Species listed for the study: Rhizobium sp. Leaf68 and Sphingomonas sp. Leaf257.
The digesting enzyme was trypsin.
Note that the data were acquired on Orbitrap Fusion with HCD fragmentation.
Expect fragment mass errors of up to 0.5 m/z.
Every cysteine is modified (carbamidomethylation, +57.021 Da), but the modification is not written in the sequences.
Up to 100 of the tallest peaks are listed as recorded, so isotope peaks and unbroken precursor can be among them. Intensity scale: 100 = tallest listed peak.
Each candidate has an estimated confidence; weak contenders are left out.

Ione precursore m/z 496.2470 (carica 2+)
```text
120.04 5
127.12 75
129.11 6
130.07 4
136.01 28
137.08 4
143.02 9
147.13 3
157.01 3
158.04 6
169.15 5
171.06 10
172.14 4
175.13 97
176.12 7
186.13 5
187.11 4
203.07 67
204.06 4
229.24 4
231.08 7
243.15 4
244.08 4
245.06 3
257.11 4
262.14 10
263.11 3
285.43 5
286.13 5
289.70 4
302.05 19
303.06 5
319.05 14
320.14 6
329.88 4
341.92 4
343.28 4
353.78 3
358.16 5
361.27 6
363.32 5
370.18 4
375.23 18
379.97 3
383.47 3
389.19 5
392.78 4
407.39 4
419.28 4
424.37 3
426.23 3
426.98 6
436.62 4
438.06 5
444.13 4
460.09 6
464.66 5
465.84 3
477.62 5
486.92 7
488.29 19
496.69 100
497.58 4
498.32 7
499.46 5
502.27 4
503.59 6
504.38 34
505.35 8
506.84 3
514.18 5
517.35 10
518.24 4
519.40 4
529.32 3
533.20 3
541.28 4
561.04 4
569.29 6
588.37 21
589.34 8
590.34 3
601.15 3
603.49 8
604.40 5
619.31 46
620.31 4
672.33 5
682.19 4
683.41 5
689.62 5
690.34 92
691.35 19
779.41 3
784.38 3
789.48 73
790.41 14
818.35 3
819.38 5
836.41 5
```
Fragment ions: y2 +SR 262.14, y3 +L 375.23, y4 +E 504.38, y5 +D 619.31, y6 +A 690.34, y7 +V 789.48, b2 +AM 203.07, b3 +V 302.05, b5 +AD 488.29, y6-H2O 672.33, y1 or a2 175.13, y4 M+1 505.35, y5 M+1 620.31, y6 M+1 691.35, y7 M+1 790.41
Sequence: AMVADELSR (99%)
PTMs: none
Molecular formula: C40H70N12O15S
Intensity explained: 46%
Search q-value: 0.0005
From protein: NAD(P)H-quinone oxidoreductase (N4G62_17725, A0ABU5LVY0)
Stretches of unproven order: A1-M2, S8-R9